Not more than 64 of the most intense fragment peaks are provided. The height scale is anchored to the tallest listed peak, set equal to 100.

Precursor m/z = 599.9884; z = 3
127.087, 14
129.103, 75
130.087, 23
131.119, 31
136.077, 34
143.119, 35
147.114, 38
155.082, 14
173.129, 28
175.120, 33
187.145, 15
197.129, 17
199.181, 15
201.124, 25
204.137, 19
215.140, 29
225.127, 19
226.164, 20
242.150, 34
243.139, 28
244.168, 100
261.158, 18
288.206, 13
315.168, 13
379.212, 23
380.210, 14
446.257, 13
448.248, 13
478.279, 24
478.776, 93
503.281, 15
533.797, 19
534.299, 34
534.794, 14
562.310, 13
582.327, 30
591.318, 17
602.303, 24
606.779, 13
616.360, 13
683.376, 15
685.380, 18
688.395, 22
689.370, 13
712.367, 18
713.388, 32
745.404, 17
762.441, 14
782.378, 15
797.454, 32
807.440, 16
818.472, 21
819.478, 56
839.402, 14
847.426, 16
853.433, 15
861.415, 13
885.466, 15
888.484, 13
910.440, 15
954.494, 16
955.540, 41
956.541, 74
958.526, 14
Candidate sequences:
1) VSH[+57.0215]VSTGGGASLELLEGK (confidence 0.30)
2) [+57.0215]-VSHVSTGGGASLELLEGK (confidence 0.10)
Positional isomers that this scan does not fully resolve.
Assigned peaks for the leading candidate: {"y1-H2O": 129.103, "y1-NH3": 130.087, "y1": 147.114, "y2": 204.137, "y3-H2O": 315.168, "y4": 446.257, "y6": 688.395, "b8": 782.378, "b9": 839.402, "b10": 910.440}

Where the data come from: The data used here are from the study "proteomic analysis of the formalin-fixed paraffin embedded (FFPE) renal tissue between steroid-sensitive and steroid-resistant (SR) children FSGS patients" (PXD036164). The sample was sourced from Homo sapiens. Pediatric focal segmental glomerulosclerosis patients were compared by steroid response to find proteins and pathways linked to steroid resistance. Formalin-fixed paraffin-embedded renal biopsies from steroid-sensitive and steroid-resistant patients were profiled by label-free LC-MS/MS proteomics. Recorded for this sample: material: kidney biopsy, formalin-fixed paraffin-embedded; clinical group: focal segmental glomerulosclerosis (children). Digestion: trypsin. Fragment spectra were generated by HCD and measured on Q Exactive HF.